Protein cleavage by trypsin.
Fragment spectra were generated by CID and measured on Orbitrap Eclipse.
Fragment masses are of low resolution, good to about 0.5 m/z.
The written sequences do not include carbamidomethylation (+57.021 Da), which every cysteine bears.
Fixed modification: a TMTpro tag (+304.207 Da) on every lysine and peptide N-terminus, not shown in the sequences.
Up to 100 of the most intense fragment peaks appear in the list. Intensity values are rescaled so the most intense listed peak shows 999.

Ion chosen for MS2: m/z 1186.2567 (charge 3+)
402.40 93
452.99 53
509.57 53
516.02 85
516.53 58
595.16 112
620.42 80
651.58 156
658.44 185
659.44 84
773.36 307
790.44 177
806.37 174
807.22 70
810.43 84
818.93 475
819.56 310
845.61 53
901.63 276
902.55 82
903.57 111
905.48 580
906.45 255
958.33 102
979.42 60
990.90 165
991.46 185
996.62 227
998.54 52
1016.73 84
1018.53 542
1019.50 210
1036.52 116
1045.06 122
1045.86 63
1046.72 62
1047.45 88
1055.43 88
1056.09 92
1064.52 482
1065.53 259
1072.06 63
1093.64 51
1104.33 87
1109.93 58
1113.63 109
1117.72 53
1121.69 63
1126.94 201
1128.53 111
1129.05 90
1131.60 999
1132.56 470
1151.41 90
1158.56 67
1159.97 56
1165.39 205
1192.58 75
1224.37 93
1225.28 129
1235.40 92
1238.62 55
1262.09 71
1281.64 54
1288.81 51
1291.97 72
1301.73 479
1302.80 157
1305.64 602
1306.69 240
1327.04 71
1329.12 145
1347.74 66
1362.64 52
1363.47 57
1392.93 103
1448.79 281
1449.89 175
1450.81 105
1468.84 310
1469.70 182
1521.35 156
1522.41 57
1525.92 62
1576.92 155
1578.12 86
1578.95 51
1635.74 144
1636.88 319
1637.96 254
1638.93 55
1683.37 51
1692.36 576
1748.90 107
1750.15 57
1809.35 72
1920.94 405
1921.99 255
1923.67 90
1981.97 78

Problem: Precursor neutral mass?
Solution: Mass (neutral) 3555.748 Da, computed as (m/z − 1.00728) × 3.

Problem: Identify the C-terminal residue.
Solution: R = arginine.

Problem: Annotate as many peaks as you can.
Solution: b10^2 = 651.58, y6 = 658.44, y6 13C = 659.44, y7 = 773.36, b5 = 806.37, b5 13C = 807.22, y14^2 = 818.93, b15^2 = 903.57, b6 = 905.48, b6 13C = 906.45, y18^2 = 990.90, b7 = 1018.53, b7 13C = 1019.50, b18^2 = 1045.06, y9-NH3 = 1047.45, y19^2 = 1055.43, y9 = 1064.52, y9 13C = 1065.53, b8-H2O = 1113.63, b19-H2O^2 = 1117.72, b19^2 = 1126.94, y20^2 = 1128.53, b8 = 1131.60, b8 13C = 1132.56, y10 = 1192.58, b10 = 1301.73, b10 13C = 1302.80, y11 = 1305.64, y11 13C = 1306.69, b22^2 = 1329.12, b23^2 = 1392.93, b11 = 1448.79, b11 13C = 1449.89, y12 = 1468.84, y12 13C = 1469.70, b26^2 = 1521.35, b12 = 1576.92, b28^2 = 1635.74, y14 = 1636.88, y14 13C = 1637.96, b14 = 1748.90, b16 = 1920.94, b16 13C = 1921.99

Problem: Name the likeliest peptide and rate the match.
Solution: DGDDVVIIGLFQGDGDPAYLQYQDAANNLR
Chance of being right: 99%

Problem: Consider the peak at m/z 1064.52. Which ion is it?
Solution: Assignment for m/z 1064.52: y9, i.e. the last 9 residues (YQDAANNLR), charge 1+.

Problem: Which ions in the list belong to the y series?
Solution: y6, y7, y9, y10, y11, y12, y14, y18, y19 and y20.

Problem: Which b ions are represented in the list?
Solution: b5, b6, b7, b8, b10, b11, b12, b14, b15, b16, b18, b19, b22, b23, b26 and b28.

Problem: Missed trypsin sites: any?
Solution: No missed cleavages.